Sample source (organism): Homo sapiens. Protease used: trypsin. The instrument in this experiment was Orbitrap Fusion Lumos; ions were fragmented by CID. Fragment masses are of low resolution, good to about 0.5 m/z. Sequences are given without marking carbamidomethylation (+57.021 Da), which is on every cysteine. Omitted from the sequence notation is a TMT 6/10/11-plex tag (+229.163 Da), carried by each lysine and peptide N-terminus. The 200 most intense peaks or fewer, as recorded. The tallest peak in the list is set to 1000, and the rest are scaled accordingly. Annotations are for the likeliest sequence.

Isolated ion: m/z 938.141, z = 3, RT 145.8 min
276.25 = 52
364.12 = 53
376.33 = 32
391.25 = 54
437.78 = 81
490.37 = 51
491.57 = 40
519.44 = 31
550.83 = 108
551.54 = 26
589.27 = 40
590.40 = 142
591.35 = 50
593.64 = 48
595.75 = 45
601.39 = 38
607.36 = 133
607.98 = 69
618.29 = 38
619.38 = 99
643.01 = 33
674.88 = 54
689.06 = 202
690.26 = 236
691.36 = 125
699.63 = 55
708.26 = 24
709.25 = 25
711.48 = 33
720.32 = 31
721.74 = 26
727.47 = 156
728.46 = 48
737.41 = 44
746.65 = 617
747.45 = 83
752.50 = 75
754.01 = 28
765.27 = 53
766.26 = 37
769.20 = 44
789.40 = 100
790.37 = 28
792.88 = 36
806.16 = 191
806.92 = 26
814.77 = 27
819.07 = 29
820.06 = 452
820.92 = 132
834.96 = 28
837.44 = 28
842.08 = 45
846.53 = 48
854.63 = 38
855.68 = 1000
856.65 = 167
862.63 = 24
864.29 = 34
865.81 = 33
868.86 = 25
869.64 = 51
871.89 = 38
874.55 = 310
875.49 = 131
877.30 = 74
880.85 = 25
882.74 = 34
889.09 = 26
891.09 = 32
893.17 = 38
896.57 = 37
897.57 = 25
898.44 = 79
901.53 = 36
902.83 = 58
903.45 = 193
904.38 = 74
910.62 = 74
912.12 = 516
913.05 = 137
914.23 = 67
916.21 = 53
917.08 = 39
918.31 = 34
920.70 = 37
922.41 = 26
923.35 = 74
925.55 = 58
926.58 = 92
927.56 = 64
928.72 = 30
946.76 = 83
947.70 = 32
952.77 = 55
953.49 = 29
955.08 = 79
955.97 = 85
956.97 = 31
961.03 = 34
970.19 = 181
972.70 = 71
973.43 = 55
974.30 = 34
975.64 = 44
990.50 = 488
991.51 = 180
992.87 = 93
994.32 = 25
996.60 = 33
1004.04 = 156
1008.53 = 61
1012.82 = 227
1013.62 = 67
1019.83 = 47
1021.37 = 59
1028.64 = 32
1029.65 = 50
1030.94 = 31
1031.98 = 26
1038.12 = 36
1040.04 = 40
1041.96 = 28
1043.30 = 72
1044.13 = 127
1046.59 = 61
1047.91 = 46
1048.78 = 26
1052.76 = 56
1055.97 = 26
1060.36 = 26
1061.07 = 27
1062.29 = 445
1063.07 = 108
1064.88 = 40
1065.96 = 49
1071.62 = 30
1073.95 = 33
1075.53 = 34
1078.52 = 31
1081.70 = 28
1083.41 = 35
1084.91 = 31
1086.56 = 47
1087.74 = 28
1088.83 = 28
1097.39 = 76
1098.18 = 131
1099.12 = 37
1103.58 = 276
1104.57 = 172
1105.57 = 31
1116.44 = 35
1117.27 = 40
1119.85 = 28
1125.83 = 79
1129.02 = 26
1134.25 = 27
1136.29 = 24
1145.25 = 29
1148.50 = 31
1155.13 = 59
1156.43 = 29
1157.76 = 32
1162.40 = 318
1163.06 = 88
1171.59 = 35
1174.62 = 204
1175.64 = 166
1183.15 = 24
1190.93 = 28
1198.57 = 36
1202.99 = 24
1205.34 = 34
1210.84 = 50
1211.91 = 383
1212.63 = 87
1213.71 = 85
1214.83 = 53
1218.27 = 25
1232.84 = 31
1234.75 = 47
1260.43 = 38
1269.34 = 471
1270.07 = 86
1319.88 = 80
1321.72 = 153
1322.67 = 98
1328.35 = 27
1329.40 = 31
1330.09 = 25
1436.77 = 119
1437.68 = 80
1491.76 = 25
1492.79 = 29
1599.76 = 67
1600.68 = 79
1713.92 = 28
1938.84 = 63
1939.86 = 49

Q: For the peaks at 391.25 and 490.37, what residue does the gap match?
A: Spacing 99.12 -> valine (V), residue mass 99.07.

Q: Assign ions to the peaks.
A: 276.25 [y2 +TR] | 391.25 [y3 +D] | 490.37 [y4 +V] | 619.38 [y5 +E] | 690.26 [y6 +A] | 789.40 [y7 +V] | 903.45 [y8 +N] | 990.50 [y9 +S] | 1103.58 [y10 +L] | 1174.62 [y11 +A] | 1321.72 [y12 +F] | 1436.77 [y13 +D] | 1599.76 [y14 +Y] | 970.19 [y17²⁺ +PEL] | 590.40 [b4] | 727.47 [b5 +H] | 874.55 [b6 +F] | 437.78 [b6²⁺] | 550.83 [b8²⁺ +PE] | 607.36 [b9²⁺ +L] | 689.06 [b10²⁺ +Y] | 1491.76 [b11 +D] | 746.65 [b11²⁺] | 820.06 [b12²⁺ +F] | 855.68 [b13²⁺ +A] | 912.12 [b14²⁺ +L] | 955.97 [b15²⁺ +S] | 1012.82 [b16²⁺ +N] | 1062.29 [b17²⁺ +V] | 1162.40 [b19²⁺ +AE] | 1211.91 [b20²⁺ +V] | 1269.34 [b21²⁺ +D] | 953.49 [b7-H2O] | 946.76 [b15-H2O²⁺] | 591.35 [b4 M+1] | 691.36 [y6 M+1] | 728.46 [b5 M+1] | 790.37 [y7 M+1] | 875.49 [b6 M+1] | 904.38 [y8 M+1] | 991.51 [y9 M+1] | 1104.57 [y10 M+1] | 1175.64 [y11 M+1] | 1322.67 [y12 M+1] | 1437.68 [y13 M+1] | 1492.79 [b11 M+1] | 1600.68 [y14 M+1]

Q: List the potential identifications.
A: AAFAHFPELYDFALSNVAEVDTR (0.99)

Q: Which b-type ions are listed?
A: b4, b5, b6, b8, b9, b10, b11, b12, b13, b14, b15, b16, b17, b19, b20 and b21.

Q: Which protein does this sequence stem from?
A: RNA helicase aquarius (AQR, O60306), residues 340 to 362.